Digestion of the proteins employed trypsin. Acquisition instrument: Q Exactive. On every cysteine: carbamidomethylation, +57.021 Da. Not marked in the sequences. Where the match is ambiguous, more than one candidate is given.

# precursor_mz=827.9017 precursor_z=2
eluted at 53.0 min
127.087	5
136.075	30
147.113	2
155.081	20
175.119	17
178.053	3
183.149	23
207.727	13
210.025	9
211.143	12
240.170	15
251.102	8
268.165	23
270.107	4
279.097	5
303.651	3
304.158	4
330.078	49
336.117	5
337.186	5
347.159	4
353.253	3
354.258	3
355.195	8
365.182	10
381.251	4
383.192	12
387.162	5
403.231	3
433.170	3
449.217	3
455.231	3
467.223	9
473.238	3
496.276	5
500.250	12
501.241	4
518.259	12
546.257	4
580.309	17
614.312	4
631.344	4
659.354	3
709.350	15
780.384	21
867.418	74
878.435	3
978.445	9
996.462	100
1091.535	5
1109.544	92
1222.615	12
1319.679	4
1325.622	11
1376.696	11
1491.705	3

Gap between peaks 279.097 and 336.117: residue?
The step is 57.020; glycine (G) has residue mass 57.021 and matches it.

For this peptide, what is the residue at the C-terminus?
Arginine (R)

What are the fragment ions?
996.462 y8
1109.544 y9
867.418 y7
136.075 imm. Y
183.149 int. PI-28
268.165 int. GPI
780.384 y6
155.081 int. GP
175.119 y1
580.309 y4
709.350 y5
383.192 int. DGPI
518.259 a5
211.143 int. PI
1222.615 y10
1376.696 y12
978.445 y8-18
467.223 y3
251.102 a2
336.117 b3
127.087 int. GP-28
279.097 b2
1091.535 y9-18
270.107 int. DGP
546.257 b5
1319.679 y11
381.251 int. GPIL
304.158 y2
433.170 b4
449.217 y3-18

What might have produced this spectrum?
YDGPILESAEIYER
ID confidence: 99%

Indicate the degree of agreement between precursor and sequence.
A theoretical m/z of 827.9016 puts the error at +0.1 ppm.